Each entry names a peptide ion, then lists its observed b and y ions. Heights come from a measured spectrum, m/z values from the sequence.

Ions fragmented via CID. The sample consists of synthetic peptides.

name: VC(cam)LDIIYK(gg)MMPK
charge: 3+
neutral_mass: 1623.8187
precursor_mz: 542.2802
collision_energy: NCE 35
peak_list:
  - {mz: 244.166, intensity: 56, assignment: "y2"}
  - {mz: 253.627, intensity: 5, assignment: "y4++"}
  - {mz: 260.106, intensity: 22, assignment: "b2"}
  - {mz: 373.190, intensity: 9, assignment: "b3"}
  - {mz: 374.696, intensity: 17, assignment: "y5++"}
  - {mz: 375.206, intensity: 41, assignment: "y3"}
  - {mz: 456.228, intensity: 100, assignment: "y6++"}
  - {mz: 488.217, intensity: 21, assignment: "b4"}
  - {mz: 506.247, intensity: 59, assignment: "y4"}
  - {mz: 512.770, intensity: 19, assignment: "y7++"}
  - {mz: 560.297, intensity: 5, assignment: "b8++"}
  - {mz: 569.312, intensity: 21, assignment: "y8++"}
  - {mz: 601.301, intensity: 51, assignment: "b5"}
  - {mz: 625.817, intensity: 9, assignment: "b9++"}
  - {mz: 626.825, intensity: 27, assignment: "y9++"}
  - {mz: 683.367, intensity: 74, assignment: "y10++"}
  - {mz: 691.337, intensity: 18, assignment: "b10++"}
  - {mz: 714.385, intensity: 46, assignment: "b6"}
  - {mz: 739.864, intensity: 7, assignment: "b11++"}
  - {mz: 748.384, intensity: 32, assignment: "y5"}
  - {mz: 763.382, intensity: 31, assignment: "y11++"}
  - {mz: 877.449, intensity: 12, assignment: "b7"}
  - {mz: 911.448, intensity: 50, assignment: "y6"}
  - {mz: 1024.532, intensity: 5, assignment: "y7"}
  - {mz: 1119.587, intensity: 2, assignment: "b8"}
  - {mz: 1137.616, intensity: 1, assignment: "y8"}
  - {mz: 1250.627, intensity: 2, assignment: "b9"}

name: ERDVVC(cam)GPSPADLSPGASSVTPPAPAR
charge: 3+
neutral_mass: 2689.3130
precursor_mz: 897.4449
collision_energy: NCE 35
peak_list:
  - {mz: 304.679, intensity: 4, assignment: "y6++"}
  - {mz: 343.209, intensity: 7, assignment: "y3"}
  - {mz: 401.178, intensity: 1, assignment: "b3"}
  - {mz: 414.246, intensity: 2, assignment: "y4"}
  - {mz: 500.246, intensity: 3, assignment: "b4"}
  - {mz: 500.729, intensity: 1, assignment: "b9++"}
  - {mz: 511.299, intensity: 5, assignment: "y5"}
  - {mz: 599.315, intensity: 10, assignment: "b5"}
  - {mz: 604.325, intensity: 57, assignment: "y13++"}
  - {mz: 608.352, intensity: 100, assignment: "y6"}
  - {mz: 642.288, intensity: 5, assignment: "b12++"}
  - {mz: 647.841, intensity: 8, assignment: "y14++"}
  - {mz: 698.830, intensity: 9, assignment: "b13++"}
  - {mz: 704.383, intensity: 2, assignment: "y15++"}
  - {mz: 709.399, intensity: 61, assignment: "y7"}
  - {mz: 742.346, intensity: 40, assignment: "b14++"}
  - {mz: 759.345, intensity: 6, assignment: "b6"}
  - {mz: 790.872, intensity: 3, assignment: "b15++"}
  - {mz: 808.468, intensity: 18, assignment: "y8"}
  - {mz: 816.367, intensity: 3, assignment: "b7"}
  - {mz: 819.383, intensity: 5, assignment: "b16++"}
  - {mz: 845.942, intensity: 17, assignment: "y18++"}
  - {mz: 854.902, intensity: 23, assignment: "b17++"}
  - {mz: 941.934, intensity: 6, assignment: "b19++"}
  - {mz: 966.495, intensity: 11, assignment: "y21++"}
  - {mz: 982.532, intensity: 57, assignment: "y10"}
  - {mz: 991.468, intensity: 36, assignment: "b20++"}
  - {mz: 1000.452, intensity: 7, assignment: "b9"}
  - {mz: 1041.992, intensity: 90, assignment: "b21++"}
  - {mz: 1046.510, intensity: 16, assignment: "y22++"}
  - {mz: 1053.569, intensity: 5, assignment: "y11"}
  - {mz: 1090.518, intensity: 3, assignment: "b22++"}
  - {mz: 1096.044, intensity: 4, assignment: "y23++"}
  - {mz: 1110.590, intensity: 6, assignment: "y12"}
  - {mz: 1145.578, intensity: 1, assignment: "y24++"}
  - {mz: 1168.542, intensity: 4, assignment: "b11"}
  - {mz: 1174.563, intensity: 20, assignment: "b24++"}
  - {mz: 1207.643, intensity: 42, assignment: "y13"}
  - {mz: 1258.608, intensity: 2, assignment: "b26++"}
  - {mz: 1283.568, intensity: 4, assignment: "b12"}
  - {mz: 1294.675, intensity: 7, assignment: "y14"}
  - {mz: 1396.653, intensity: 7, assignment: "b13"}
  - {mz: 1407.759, intensity: 2, assignment: "y15"}
  - {mz: 1483.685, intensity: 27, assignment: "b14"}

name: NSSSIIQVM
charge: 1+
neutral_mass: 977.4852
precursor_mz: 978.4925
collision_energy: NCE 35
peak_list:
  - {mz: 377.185, intensity: 2, assignment: "y3"}
  - {mz: 489.230, intensity: 6, assignment: "b5"}
  - {mz: 490.269, intensity: 7, assignment: "y4"}
  - {mz: 602.314, intensity: 16, assignment: "b6"}
  - {mz: 603.353, intensity: 2, assignment: "y5"}
  - {mz: 690.385, intensity: 2, assignment: "y6"}
  - {mz: 730.373, intensity: 18, assignment: "b7"}
  - {mz: 777.417, intensity: 5, assignment: "y7"}
  - {mz: 829.441, intensity: 100, assignment: "b8"}

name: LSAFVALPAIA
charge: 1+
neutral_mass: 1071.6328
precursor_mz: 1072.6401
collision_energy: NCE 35
peak_list:
  - {mz: 371.229, intensity: 3, assignment: "y4"}
  - {mz: 484.313, intensity: 4, assignment: "y5"}
  - {mz: 555.350, intensity: 4, assignment: "y6"}
  - {mz: 589.334, intensity: 20, assignment: "b6"}
  - {mz: 702.419, intensity: 62, assignment: "b7"}
  - {mz: 799.471, intensity: 5, assignment: "b8"}
  - {mz: 870.508, intensity: 43, assignment: "b9"}
  - {mz: 872.524, intensity: 1, assignment: "y9"}
  - {mz: 983.592, intensity: 100, assignment: "b10"}

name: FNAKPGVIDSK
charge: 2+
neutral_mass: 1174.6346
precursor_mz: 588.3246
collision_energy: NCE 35
peak_list:
  - {mz: 234.145, intensity: 23, assignment: "y2"}
  - {mz: 262.119, intensity: 20, assignment: "b2"}
  - {mz: 333.156, intensity: 14, assignment: "b3"}
  - {mz: 349.172, intensity: 4, assignment: "y3"}
  - {mz: 422.250, intensity: 2, assignment: "y8++"}
  - {mz: 457.769, intensity: 3, assignment: "y9++"}
  - {mz: 461.251, intensity: 3, assignment: "b4"}
  - {mz: 462.256, intensity: 7, assignment: "y4"}
  - {mz: 514.790, intensity: 7, assignment: "y10++"}
  - {mz: 515.272, intensity: 4, assignment: "b10++"}
  - {mz: 558.303, intensity: 2, assignment: "b5"}
  - {mz: 561.324, intensity: 3, assignment: "y5"}
  - {mz: 618.346, intensity: 3, assignment: "y6"}
  - {mz: 714.393, intensity: 7, assignment: "b7"}
  - {mz: 715.398, intensity: 100, assignment: "y7"}
  - {mz: 827.477, intensity: 5, assignment: "b8"}
  - {mz: 843.493, intensity: 12, assignment: "y8"}
  - {mz: 914.531, intensity: 16, assignment: "y9"}
  - {mz: 942.504, intensity: 44, assignment: "b9"}
  - {mz: 1028.573, intensity: 1, assignment: "y10"}
  - {mz: 1029.536, intensity: 4, assignment: "b10"}

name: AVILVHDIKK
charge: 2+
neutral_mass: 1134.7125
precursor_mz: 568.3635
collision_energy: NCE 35
peak_list:
  - {mz: 171.113, intensity: 5, assignment: "b2"}
  - {mz: 275.208, intensity: 6, assignment: "y2"}
  - {mz: 284.197, intensity: 26, assignment: "b3"}
  - {mz: 320.692, intensity: 1, assignment: "y5++"}
  - {mz: 370.227, intensity: 8, assignment: "y6++"}
  - {mz: 388.292, intensity: 19, assignment: "y3"}
  - {mz: 397.281, intensity: 23, assignment: "b4"}
  - {mz: 426.769, intensity: 12, assignment: "y7++"}
  - {mz: 483.311, intensity: 100, assignment: "y8++"}
  - {mz: 495.311, intensity: 3, assignment: "b9++"}
  - {mz: 496.349, intensity: 11, assignment: "b5"}
  - {mz: 503.319, intensity: 18, assignment: "y4"}
  - {mz: 532.845, intensity: 10, assignment: "y9++"}
  - {mz: 633.408, intensity: 14, assignment: "b6"}
  - {mz: 640.378, intensity: 51, assignment: "y5"}
  - {mz: 739.446, intensity: 56, assignment: "y6"}
  - {mz: 748.435, intensity: 34, assignment: "b7"}
  - {mz: 852.530, intensity: 49, assignment: "y7"}
  - {mz: 861.519, intensity: 31, assignment: "b8"}
  - {mz: 965.614, intensity: 22, assignment: "y8"}
  - {mz: 989.614, intensity: 28, assignment: "b9"}